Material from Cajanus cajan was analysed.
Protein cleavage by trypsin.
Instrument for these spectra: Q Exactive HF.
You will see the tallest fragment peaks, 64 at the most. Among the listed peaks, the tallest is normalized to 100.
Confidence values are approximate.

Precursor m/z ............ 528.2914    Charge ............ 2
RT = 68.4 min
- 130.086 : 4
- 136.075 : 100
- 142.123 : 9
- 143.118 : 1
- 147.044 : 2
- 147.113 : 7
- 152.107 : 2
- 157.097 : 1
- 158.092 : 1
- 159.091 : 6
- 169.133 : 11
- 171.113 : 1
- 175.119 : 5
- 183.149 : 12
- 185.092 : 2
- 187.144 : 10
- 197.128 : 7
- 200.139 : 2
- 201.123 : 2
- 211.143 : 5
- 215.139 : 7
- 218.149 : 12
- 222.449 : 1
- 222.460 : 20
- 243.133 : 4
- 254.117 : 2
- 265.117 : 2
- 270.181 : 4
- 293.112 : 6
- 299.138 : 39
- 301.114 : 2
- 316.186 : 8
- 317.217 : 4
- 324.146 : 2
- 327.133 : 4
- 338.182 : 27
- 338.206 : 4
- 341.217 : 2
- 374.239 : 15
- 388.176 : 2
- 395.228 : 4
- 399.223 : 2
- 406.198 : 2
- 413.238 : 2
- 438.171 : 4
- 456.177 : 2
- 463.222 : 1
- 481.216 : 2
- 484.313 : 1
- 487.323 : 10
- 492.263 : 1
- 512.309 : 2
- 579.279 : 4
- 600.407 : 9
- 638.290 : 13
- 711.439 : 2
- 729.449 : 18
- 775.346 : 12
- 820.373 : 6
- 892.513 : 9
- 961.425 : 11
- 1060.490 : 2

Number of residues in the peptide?
It has 9 residues.

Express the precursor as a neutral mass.
Computed: 1054.568 Da. Method: (m/z − 1.00728) × 2.

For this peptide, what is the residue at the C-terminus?
K = lysine.

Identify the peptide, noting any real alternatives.
1) YYEILGVAK (prob. 99%)

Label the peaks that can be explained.
y1-17	130.086
imm. Y	136.075
LG-28 internal	143.118
y1	147.113
GV internal	157.097
LG internal	171.113
y2-18	200.139
y2-17	201.123
y2	218.149
EI internal	243.133
YE-28 internal	265.117
LGV internal	270.181
YE internal	293.112
a2	299.138
y3	317.217
b2	327.133
LGVA internal	341.217
y4	374.239
YEI internal	406.198
EILG internal	413.238
b3	456.177
y5	487.323
y6	600.407
y7-18	711.439
y7	729.449
y8	892.513
Likely also present: ITPLPVWHGQDYR, 3+, precursor 527.95. Ions: y1 175.119, b2 215.139, y2 338.182, y5 638.290, y6 775.346, y7 961.425, y8 1060.490